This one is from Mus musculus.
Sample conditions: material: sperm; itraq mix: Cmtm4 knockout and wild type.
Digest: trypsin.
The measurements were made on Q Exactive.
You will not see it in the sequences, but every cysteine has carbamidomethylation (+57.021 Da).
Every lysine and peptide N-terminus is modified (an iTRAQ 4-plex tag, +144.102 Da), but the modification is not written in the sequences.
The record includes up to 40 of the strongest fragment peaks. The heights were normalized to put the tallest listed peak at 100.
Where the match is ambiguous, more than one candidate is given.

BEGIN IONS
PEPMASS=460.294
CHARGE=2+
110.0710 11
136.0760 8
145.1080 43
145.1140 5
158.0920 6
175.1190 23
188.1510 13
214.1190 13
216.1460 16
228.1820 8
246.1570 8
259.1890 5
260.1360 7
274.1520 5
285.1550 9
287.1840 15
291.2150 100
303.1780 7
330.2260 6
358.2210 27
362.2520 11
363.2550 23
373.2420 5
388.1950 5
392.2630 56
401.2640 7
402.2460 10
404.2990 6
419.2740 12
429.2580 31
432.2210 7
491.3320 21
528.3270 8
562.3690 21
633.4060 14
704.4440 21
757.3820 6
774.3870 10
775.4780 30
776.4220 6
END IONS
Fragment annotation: y1+ +K at 291.2150 | y2+ +T at 392.2630 | y4+ +LG at 562.3690 | y5+ +A at 633.4060 | y6+ +A at 704.4440 | b1+ +A at 216.1460 | b2+ +A at 287.1840 | b3+ +A at 358.2210 | b5+ +LG at 528.3270 | a1+ at 188.1510 | a2+ at 259.1890 | a3+ at 330.2260 | whole tag at 145.1080
Assignment: AAALGTK (prob. 90%)
Mods: only the fixed ones
Molecular formula: C35[13C]6H74N10[15N]2O11
Monoisotopic mass: 918.5742 Da
Explained intensity: 53%
From protein: Replication factor C subunit 1 (Rfc1, P35601)
Protein's organism: Mus musculus